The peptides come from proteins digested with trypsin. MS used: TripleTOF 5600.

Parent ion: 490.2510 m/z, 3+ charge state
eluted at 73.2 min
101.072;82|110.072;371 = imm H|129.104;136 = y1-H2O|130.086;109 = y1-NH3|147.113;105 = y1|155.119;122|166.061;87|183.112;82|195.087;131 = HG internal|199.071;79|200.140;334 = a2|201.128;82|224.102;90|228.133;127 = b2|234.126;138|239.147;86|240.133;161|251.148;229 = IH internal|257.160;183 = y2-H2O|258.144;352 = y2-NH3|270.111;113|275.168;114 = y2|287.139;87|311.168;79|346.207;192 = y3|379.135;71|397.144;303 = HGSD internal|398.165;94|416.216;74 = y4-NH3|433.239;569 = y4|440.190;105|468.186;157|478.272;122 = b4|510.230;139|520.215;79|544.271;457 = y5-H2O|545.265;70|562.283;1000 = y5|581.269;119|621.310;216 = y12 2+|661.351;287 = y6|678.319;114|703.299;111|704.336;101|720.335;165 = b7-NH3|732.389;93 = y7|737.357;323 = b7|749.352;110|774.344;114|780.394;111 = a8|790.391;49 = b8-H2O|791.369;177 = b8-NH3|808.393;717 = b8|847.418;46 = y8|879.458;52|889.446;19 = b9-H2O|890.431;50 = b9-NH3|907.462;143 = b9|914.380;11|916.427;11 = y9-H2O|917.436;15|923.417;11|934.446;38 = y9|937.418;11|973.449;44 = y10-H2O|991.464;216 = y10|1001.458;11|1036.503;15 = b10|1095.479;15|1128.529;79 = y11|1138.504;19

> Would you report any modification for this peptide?
Negative.

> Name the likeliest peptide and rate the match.
NIIHGSDAVESAQK 99%